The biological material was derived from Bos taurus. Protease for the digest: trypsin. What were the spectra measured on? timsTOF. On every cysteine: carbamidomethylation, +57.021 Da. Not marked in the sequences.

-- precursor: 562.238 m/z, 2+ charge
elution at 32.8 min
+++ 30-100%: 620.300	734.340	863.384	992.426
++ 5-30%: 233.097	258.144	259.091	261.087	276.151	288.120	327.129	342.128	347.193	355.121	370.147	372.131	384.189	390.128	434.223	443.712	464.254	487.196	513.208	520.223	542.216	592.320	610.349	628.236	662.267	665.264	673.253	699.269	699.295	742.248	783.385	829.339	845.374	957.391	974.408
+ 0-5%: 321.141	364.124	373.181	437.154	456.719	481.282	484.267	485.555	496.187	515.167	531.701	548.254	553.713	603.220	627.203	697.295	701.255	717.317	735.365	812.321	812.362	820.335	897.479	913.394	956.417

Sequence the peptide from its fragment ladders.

Neutral mass 1122.461 Da (precursor m/z 562.238, 2+).

Beginning at water plus a proton (19.018), read the y ions from the C-terminus:
y2 276.151: +257.133 = perhaps A + W, or E + K, or R + T (order unknown)
y3 347.193: +71.042 = A
y4 434.223: +87.030 = S
y5 620.300: +186.077 = W
y6 734.340: +114.040 = N
y7 863.384: +129.044 = E
y8 992.426: +129.042 = E
The last y ion falls 131.04 short of MH+, which corresponds to M

b ions read from the N-terminal end; the starting point is a proton (1.007):
b2 261.087: +260.080 = perhaps E + M (order unknown)
b3 390.128: +129.041 = E

These singly charged ions give only part of the sequence: MEENWSA(257.133 Da).

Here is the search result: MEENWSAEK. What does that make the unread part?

EK accounts for the 257.133 gap (calc. 257.138).
The peptide's calculated mass is 1122.465 Da.

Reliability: firm
Peak annotations:
233.097  a2
258.144  y2-H2O
259.091  internal EE
261.087  b2
276.151  y2
347.193  y3
390.128  b3
434.223  y4
553.713  p-NH3(2+)
620.300  y5
717.317  y6-NH3
734.340  y6
845.374  y7-H2O
863.384  y7
974.408  y8-H2O
992.426  y8